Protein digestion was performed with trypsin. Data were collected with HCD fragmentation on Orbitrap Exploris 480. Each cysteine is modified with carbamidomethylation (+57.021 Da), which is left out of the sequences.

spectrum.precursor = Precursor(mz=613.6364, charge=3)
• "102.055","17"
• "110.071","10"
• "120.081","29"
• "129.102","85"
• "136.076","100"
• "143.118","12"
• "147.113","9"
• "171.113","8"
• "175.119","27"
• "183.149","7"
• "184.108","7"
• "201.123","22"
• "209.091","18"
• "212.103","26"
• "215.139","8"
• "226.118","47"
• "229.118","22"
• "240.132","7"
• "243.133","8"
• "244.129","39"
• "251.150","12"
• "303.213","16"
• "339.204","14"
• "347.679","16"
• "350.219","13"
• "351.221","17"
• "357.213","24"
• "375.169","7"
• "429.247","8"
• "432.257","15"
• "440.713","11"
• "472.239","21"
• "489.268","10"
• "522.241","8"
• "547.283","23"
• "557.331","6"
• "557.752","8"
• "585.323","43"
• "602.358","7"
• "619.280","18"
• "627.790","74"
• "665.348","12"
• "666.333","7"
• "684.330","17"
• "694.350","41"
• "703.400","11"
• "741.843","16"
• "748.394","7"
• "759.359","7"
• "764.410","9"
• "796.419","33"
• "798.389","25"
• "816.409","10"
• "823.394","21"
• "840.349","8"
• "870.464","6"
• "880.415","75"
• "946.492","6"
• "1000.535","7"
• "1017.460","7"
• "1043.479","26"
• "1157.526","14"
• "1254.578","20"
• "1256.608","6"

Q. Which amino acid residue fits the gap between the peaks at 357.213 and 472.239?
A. For a gap of 115.026, the match is aspartate (D), with residue mass 115.027.

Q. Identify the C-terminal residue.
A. R = arginine.

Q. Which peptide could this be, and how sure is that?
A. DKIDLPNYGEFDEKR
Confidence in the match: 99%

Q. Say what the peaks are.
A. imm Y (136.076); y7 (880.415); y10++ (627.790); b2-H2O (226.118); b5 (585.323); y5 (694.350); b2 (244.129); b7 (796.419); imm F (120.081); y1 (175.119); y8 (1043.479); internal PN (212.103); y13++ (798.389); b3 (357.213); y4 (547.283); internal ID (229.118); internal ID-CO (201.123); y6 (823.394); b4 (472.239); y10 (1254.578); y10-NH3++ (619.280); imm E (102.055); y11++ (684.330); y12++ (741.843); y2 (303.213); y5++ (347.679); y3 (432.257); b3-H2O (339.204); y9 (1157.526); b6-NH3 (665.348); y7++ (440.713); y8++ (522.241); internal PN-CO (184.108); internal PNY (375.169); a5 (557.331)

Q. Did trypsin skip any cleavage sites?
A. 2 found, after K2 and K14.